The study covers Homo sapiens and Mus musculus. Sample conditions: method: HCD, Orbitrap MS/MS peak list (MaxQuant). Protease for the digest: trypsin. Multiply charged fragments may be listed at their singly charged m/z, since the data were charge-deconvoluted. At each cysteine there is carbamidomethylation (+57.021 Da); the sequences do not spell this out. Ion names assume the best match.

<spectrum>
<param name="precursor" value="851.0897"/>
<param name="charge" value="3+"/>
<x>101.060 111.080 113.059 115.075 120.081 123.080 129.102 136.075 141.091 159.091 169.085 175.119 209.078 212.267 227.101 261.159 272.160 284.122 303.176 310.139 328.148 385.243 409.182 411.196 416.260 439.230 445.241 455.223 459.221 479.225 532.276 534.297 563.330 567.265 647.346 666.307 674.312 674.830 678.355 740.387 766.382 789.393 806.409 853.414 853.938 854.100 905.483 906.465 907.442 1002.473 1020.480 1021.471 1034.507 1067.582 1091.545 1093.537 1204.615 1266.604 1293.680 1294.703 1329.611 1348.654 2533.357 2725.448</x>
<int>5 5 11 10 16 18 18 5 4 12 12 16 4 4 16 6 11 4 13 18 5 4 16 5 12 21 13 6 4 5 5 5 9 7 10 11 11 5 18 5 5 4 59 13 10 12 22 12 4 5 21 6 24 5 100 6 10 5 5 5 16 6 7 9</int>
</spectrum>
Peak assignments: 175.119 -> y1, 303.176 -> y2, 416.260 -> y3, 563.330 -> y4, 678.355 -> y5, 806.409 -> y6, 905.483 -> y7, 1091.545 -> y9, 1204.615 -> y10, 766.382 -> y13(2+), 272.160 -> b3, 385.243 -> b4, 532.276 -> b5, 1020.480 -> b10, 789.393 -> y6-NH3, 1002.473 -> b10-H2O, 1329.611 -> b13-H2O, 227.101 -> int PE, 261.159 -> int FL, 284.122 -> int GPE, 310.139 -> int PET-H2O, 328.148 -> int PET, 120.081 -> immonium F
Likeliest peptide: TGILM[Oxidation]LNM[Oxidation]GGPETLGEVQDFLQR (near certain, 99%)
Modified residues: oxidation on M5 and oxidation on M8
Formula: C109H179N29O37S2
Intensity explained: 52%
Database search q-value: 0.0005
Protein: Ferrochelatase, mitochondrial (Fech, P22315)